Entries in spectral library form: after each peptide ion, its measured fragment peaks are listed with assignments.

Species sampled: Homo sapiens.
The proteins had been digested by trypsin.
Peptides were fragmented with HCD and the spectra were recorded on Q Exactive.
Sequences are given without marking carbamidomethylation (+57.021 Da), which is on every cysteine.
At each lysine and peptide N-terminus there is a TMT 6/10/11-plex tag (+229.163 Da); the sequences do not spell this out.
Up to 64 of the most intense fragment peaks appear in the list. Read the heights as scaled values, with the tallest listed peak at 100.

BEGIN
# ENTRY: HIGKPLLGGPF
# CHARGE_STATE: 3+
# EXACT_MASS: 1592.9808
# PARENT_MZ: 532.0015
          m/z Abundance [%]         label
-----------------------------------------
      101.071             6
      110.072            71         Imm-H
      112.087             5
      120.081            65         Imm-F
      136.076            14
      155.081            10
      158.092            10
      159.092             7
      173.150             5
      175.119            27
      183.149            11
      188.160             6
      211.144             6
      230.171           100    intact tag
      248.181            71
      263.139            41           y2+
      298.868             7
      301.242             7
      319.172             7
      329.239            17
      331.219            10
      339.232             5           a1+
      343.255            10
      359.583             7
      367.230            21           b1+
      376.276            33
      377.238             7
      416.258             8
      418.240             9
      433.804            11
      442.325             8
      444.303            14
      447.800            36          b4++
      475.345            16
      480.315             8           b2+
      492.305             8
      515.340            30
      538.871            23
      552.869            24          b6++
      565.307             8
      570.342             9
      588.431             6
      595.409             7
      605.387            12
      609.414             7          b7++
      613.390             8
      637.921            15          b8++
      641.381            20
      642.375             7
      652.435             8
      666.430            12          b9++
      681.414             8
      685.483            12
      686.477             5
      699.423            13
      734.464             6
      775.492             9
      782.361            14
      788.445             5
      904.566             6
      905.554            10
      906.569            12
      907.571            12
      908.572            16
END
Confidence: 99%